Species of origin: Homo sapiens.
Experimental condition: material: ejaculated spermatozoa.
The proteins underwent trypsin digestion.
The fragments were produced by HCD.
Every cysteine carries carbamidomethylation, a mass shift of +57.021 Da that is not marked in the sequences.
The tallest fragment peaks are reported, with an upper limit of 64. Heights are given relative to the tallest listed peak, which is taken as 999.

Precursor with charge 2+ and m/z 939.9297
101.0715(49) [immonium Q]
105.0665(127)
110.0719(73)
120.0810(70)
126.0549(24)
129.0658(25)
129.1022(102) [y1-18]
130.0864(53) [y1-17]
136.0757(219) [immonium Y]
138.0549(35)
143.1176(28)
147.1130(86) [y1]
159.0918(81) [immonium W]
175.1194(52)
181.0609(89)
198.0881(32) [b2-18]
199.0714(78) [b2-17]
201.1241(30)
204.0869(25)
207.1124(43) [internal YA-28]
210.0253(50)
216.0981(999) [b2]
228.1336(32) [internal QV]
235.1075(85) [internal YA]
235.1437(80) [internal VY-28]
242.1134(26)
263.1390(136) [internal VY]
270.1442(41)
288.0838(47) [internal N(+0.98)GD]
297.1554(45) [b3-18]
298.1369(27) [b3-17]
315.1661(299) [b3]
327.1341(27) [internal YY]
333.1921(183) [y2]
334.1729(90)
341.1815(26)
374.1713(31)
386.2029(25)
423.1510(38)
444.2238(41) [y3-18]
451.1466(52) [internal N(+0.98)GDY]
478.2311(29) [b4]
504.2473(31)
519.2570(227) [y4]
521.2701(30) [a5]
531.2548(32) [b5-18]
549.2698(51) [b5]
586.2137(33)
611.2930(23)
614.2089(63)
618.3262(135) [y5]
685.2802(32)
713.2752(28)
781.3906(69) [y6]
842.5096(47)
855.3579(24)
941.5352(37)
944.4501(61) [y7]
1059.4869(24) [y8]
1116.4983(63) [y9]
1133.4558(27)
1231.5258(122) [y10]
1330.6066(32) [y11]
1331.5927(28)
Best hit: SQVYAVN(+0.98)GDYYVGEWK (prob. 99%)
Precursor mass error: -1.2 ppm
Explained intensity: 74%
Bond coverage: 13 of 15
Species: Homo sapiens
Measured neutral mass: 1877.845 Da
Stretches of unproven order: S1-Q2, G13-E14